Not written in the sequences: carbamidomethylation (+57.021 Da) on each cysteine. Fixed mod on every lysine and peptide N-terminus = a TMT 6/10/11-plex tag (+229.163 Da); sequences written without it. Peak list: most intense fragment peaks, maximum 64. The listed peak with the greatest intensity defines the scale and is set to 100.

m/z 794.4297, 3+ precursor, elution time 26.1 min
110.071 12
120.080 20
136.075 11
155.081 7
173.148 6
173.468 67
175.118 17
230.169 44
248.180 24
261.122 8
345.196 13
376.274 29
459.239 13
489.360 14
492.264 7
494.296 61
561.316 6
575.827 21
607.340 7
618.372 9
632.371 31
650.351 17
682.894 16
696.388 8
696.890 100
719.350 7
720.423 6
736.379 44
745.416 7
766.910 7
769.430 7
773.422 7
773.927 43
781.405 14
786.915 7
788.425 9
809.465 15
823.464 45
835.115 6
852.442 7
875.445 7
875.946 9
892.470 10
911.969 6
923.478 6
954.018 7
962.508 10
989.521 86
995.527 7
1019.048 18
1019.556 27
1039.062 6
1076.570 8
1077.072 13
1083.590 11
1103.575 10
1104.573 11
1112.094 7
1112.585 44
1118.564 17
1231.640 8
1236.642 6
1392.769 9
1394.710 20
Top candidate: DIGKDYLEPGVPYVAMR
Match probability: 0.90
Modifications: only the fixed ones
Explained intensity: 60%
Bonds covered: 10 of 16
Protein: Dolichyl-phosphate-mannose--protein mannosyltransferase (CTHT_0011540, G0S0X1)
Protein positions: 129-145
Observed mass: 2380.267 Da
Residues the ladder does not order: G3-D5, P12-M16
Marked peaks: {"136.08": "imm Y", "155.08": "int PG", "175.12": "y1", "230.17": "intact tag", "261.12": "int PY", "345.20": "b1", "459.24": "y4-NH3", "494.30": "b5(2+)", "575.83": "b6(2+)", "632.37": "b7(2+)", "696.89": "b8(2+)", "719.35": "y6-NH3", "736.38": "y6", "745.42": "b9(2+)", "773.93": "b10(2+)", "788.43": "p-H2O(3+)", "823.46": "b11(2+)", "875.45": "y8-NH3", "892.47": "y8", "962.51": "y15(2+)", "989.52": "y9", "1019.05": "y16(2+)", "1019.56": "y16(2+) isotope", "1118.56": "y10", "1231.64": "y11", "1392.77": "b8", "1394.71": "y12"}

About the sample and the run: Sample origin: Thermochaetoides thermophila. Sample conditions: strain: CGMCC 3.17990; material: mycelium; medium: CCM medium; time: 3 days growth; temperature: 30, 50 and 55 °C mixed in one TMT set; fraction: 6. Proteolysis was carried out with trypsin. Acquired on Q Exactive Plus with HCD.